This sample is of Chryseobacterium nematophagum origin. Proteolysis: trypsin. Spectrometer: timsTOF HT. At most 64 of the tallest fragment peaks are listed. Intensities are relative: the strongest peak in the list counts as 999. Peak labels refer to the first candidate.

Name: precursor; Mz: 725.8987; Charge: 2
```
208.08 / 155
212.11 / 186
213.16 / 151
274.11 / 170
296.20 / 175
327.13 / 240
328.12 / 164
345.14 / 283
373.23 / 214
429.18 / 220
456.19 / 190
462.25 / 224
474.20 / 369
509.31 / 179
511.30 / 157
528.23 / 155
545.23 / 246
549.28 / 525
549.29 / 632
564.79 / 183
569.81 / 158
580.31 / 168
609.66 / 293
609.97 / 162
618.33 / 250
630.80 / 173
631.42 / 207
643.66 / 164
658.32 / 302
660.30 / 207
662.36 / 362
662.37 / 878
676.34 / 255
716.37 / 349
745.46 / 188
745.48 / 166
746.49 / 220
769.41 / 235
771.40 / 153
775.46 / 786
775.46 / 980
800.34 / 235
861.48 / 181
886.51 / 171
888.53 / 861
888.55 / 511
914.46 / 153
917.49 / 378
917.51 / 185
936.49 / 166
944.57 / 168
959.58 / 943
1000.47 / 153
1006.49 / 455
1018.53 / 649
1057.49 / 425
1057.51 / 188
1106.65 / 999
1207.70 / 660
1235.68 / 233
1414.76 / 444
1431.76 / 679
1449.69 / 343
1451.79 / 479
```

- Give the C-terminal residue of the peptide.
  K (lysine).

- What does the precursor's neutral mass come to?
  It is 1449.783 Da, since (m/z − 1.00728) × 2 gives that value.

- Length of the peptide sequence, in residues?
  Residue count: 13.

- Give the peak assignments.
  462.25,y4
549.29,y5 +S
662.37,y6 +I
775.46,y7 +L
888.53,y8 +L
959.58,y9 +A
1106.65,y10 +F
1207.70,y11 +T
345.14,b3 +ENT
676.34,b6 +FAL
327.13,b3-H2O
328.12,b3-NH3
474.20,b4-H2O
545.23,b5-H2O
658.32,b6-H2O
771.40,b7-H2O

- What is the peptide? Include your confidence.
  1. ENTFALLISSIDK - 99%

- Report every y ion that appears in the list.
  y4, y5, y6, y7, y8, y9, y10 and y11.

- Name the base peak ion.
  m/z 1106.65 is due to y10, that is, the last 10 residues (FALLISSIDK), charge 1+.

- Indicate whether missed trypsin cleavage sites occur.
  No missed cleavages.

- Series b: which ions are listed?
  b3 and b6.